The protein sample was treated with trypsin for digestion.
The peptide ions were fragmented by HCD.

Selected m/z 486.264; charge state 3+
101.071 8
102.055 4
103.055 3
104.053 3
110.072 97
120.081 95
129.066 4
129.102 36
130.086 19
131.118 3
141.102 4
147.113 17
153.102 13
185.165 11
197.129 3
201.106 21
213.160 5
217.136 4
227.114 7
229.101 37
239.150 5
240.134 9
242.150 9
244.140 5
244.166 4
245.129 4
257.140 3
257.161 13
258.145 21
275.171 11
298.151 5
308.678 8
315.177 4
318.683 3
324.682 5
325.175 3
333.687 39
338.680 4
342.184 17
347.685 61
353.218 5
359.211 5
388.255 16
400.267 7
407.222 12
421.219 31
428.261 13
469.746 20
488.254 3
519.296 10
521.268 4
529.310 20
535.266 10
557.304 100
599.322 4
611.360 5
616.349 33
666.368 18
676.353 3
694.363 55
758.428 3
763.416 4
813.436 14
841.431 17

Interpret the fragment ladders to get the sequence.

The precursor's neutral mass is 1455.770 Da, given m/z 486.264 and charge 3+.

y series, read from the C-terminus, beginning at water plus a proton (19.018):
y1 147.113: +128.095 = K
y2 275.171: +128.058 = Q
y3 388.255: +113.084 = L/I
y4 519.296: +131.041 = M
y5 616.349: +97.053 = P
y6 763.416: +147.067 = F
Last y ion to MH+: 693.36 = a gap that this step does not resolve

In the b series, reading runs from the N-terminus and begins at a proton (1.007):
b2 244.140: +243.133 = a gap that fits D + K, or R + S (order open)
b3 315.177: +71.037 = A
b4 428.261: +113.084 = L/I
b5 557.304: +129.043 = E
b6 694.363: +137.059 = H
b7 841.431: +147.068 = F

What the steps support is <gap 243.133>ALEHFPMLQK; they leave the rest open. Read L as L or I.

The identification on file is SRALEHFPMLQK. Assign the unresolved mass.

The gap of 243.133 is SR, calculated 243.133.
Total: 1455.766 Da calculated, 1455.770 Da from the precursor.

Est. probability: 99%
Labelled peaks: 101.071 = Q immonium | 102.055 = E immonium | 104.053 = M immonium | 110.072 = H immonium | 120.081 = F immonium | 129.102 = y1-H2O | 130.086 = y1-NH3 | 147.113 = y1 | 201.106 = int. PM-CO | 217.136 = int. FP-CO | 227.114 = b2-NH3 | 229.101 = int. PM | 242.150 = int. LQ | 244.140 = b2 | 245.129 = int. FP | 257.161 = y2-H2O | 258.145 = y2-NH3 | 275.171 = y2 | 298.151 = b3-NH3 | 308.678 = y5++ | 315.177 = b3 | 338.680 = b6-H2O++ | 342.184 = int. PML | 347.685 = b6++ | 388.255 = y3 | 400.267 = a4 | 421.219 = b7++ | 428.261 = b4 | 469.746 = b8++ | 519.296 = y4 | 529.310 = a5 | 535.266 = b9++ | 557.304 = b5 | 599.322 = y5-NH3 | 616.349 = y5 | 666.368 = a6 | 676.353 = b6-H2O | 694.363 = b6 | 763.416 = y6 | 813.436 = a7 | 841.431 = b7